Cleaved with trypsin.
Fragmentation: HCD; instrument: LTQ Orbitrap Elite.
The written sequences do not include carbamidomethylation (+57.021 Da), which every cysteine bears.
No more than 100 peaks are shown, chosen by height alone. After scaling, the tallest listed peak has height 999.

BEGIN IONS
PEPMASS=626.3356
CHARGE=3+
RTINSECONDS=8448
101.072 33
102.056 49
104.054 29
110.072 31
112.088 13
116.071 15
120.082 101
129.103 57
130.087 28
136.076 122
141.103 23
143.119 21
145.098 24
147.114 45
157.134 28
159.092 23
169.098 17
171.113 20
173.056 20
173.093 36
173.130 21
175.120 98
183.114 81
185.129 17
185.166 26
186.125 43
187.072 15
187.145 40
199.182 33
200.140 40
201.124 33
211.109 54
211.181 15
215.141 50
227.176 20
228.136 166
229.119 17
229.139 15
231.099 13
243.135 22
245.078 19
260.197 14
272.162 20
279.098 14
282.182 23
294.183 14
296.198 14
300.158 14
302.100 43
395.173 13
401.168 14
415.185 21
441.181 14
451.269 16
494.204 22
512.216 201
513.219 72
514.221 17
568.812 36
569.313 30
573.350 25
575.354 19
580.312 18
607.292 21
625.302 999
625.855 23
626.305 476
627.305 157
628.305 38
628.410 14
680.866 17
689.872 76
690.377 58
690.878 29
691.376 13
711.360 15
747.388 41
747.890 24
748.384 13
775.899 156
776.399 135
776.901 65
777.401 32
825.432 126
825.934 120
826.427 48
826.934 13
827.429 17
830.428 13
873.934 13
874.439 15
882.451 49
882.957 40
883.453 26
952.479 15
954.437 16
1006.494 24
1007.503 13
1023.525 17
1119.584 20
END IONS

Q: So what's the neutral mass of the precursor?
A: 1875.985 Da, which is the difference m/z − 1.00728 multiplied by 3.

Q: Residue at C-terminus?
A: R = arginine.

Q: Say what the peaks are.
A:
y1 175.120
y4 573.350
y8 1023.525
y9^2 568.812
y11^2 689.872
y12^2 747.388
y13^2 775.899
y14^2 825.432
y15^2 882.451
b2 228.136
y8-17 1006.494
y9-17 1119.584
y11-18^2 680.866
y15-17^2 873.934
b2-17 211.109
a2 200.140
internal-GDE 302.100
internal-VGDE 401.168
internal-GDEI 415.185
imm(E) 102.056
imm(R-17) 112.088
imm(Y) 136.076
b2 M+1 229.139
y9^2 M+1 569.313
y11^2 M+1 690.377
y11^2 M+2 690.878
y11^2 M+3 691.376
y12^2 M+1 747.890
y13^2 M+1 776.399
y13^2 M+2 776.901
y13^2 M+3 777.401
y14^2 M+1 825.934
y15-17^2 M+1 874.439
y15^2 M+1 882.957
y15^2 M+2 883.453
y8-17 M+1 1007.503

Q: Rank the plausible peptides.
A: LNVGDEIIATYDELRR - 99%

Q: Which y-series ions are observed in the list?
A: y1, y4, y8, y9, y11, y12, y13, y14 and y15.

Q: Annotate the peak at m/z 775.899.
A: For m/z 775.899, the assignment is y13^2: the last 13 residues (GDEIIATYDELRR), charge 2+.